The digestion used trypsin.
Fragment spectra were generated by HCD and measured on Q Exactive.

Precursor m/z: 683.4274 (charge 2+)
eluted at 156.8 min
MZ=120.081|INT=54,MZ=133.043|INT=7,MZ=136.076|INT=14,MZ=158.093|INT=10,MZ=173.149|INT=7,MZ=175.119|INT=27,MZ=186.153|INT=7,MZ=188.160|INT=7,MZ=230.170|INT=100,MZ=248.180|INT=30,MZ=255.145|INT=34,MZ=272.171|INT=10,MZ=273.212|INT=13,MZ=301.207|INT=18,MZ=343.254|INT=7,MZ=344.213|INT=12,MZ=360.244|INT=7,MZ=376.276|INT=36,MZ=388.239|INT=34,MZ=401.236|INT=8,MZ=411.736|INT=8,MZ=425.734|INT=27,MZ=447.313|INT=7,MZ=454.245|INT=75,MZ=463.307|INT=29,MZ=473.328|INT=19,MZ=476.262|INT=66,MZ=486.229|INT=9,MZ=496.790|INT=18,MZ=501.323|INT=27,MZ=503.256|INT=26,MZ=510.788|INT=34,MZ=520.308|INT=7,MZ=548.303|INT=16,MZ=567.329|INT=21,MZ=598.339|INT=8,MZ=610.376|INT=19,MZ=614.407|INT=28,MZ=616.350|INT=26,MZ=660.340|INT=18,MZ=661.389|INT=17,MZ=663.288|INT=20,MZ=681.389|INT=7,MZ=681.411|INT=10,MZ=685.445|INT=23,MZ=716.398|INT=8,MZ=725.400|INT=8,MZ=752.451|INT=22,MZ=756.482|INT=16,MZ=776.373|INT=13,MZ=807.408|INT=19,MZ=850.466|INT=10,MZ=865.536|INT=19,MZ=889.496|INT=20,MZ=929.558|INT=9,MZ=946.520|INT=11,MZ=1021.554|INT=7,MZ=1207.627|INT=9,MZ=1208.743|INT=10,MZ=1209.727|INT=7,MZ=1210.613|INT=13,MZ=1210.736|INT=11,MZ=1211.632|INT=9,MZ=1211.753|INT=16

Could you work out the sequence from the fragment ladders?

The precursor has m/z 683.4274 and charge 2+, which gives a neutral mass of 1364.840 Da.

For the y series, read from the C-terminus and start from water plus a proton (19.018):
y1 376.276: +357.258 = K(+229.16)
y2 463.307: +87.031 = S
y3 610.376: +147.069 = F
y4 681.411: +71.035 = A
y5 752.451: +71.040 = A
y6 865.536: +113.085 = L/I
Last y -> MH+ (whole peptide): 500.31 = a gap of unknown composition

Series: b; read from: N-terminus; start: a proton (1.007):
b1 301.207: +300.200 = A with the terminal +229.16
b2 388.239: +87.032 = S
b3 501.323: +113.084 = L/I
b4 614.407: +113.084 = L/I
b5 685.445: +71.038 = A
b6 756.482: +71.037 = A
Gap between the last b ion and the whole peptide (MH+, less water): 591.35 = a gap of unknown composition

It matches [TMT6plex]-ASILAAFSK[TMT6plex], which is 1364.843 Da by calculation. Telling L from I takes more than these masses.

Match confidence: high
Identified fragments:
mz,ion
120.081,immonium F
230.170,cleaved tag
273.212,a_1+
301.207,b_1+
360.244,a_2+
376.276,y_1+
388.239,b_2+
463.307,y_2+
473.328,a_3+
501.323,b_3+
610.376,y_3+
614.407,b_4+
681.411,y_4+
685.445,b_5+
752.451,y_5+
756.482,b_6+
865.536,y_6+